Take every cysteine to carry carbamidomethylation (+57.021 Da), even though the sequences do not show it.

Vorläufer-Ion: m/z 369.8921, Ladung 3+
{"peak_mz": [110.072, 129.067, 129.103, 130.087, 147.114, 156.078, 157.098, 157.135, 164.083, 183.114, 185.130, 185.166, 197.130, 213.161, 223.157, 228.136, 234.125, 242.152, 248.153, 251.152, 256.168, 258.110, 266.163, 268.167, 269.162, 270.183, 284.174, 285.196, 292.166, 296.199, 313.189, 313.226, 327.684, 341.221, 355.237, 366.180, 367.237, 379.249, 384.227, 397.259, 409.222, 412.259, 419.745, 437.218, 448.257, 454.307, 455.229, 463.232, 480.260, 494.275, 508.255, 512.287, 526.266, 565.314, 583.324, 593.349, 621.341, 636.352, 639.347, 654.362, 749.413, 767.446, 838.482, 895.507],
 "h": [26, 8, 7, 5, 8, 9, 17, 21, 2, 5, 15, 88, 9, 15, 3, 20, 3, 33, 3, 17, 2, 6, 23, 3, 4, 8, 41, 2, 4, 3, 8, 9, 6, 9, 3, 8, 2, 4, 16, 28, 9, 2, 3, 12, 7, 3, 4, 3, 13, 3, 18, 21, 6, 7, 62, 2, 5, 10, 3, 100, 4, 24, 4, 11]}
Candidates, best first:
  LVGALAADLHK (99%)
Chemical formula: C50H86N14O14
Mass error: +8.7 ppm
Cleavages seen: 9 of 10
Source protein: Aldehyde dehydrogenase, dimeric NADP-preferring (ALDH3A1, P30838)
Species: Homo sapiens
Measured neutral mass: 1106.654 Da
Fragment matches: 147.114 y1; 284.174 y2; 397.259 y3; 512.287 y4; 583.324 y5; 292.166 y5(2+); 654.362 y6; 327.684 y6(2+); 767.446 y7; 384.227 y7(2+); 838.482 y8; 419.745 y8(2+); 895.507 y9; 448.257 y9(2+); 213.161 b2; 270.183 b3; 341.221 b4; 454.307 b5; 129.103 y1-18; 130.087 y1-17; 266.163 y2-18; 379.249 y3-18; 494.275 y4-18; 565.314 y5-18; 636.352 y6-18; 185.166 a2; 313.226 a4; 129.067 int GA; 157.098 int VG; 157.135 int AL-28; 185.130 int AL; 223.157 int LH-28; 228.136 int VGA; 242.152 int GAL; 251.152 int LH; 256.168 int ALA; 258.110 int AAD; 313.189 int GALA; 366.180 int DLH; 437.218 int ADLH; 110.072 imm. H

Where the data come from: Sample source (organism): Homo sapiens. The experiment used HCD for fragmentation.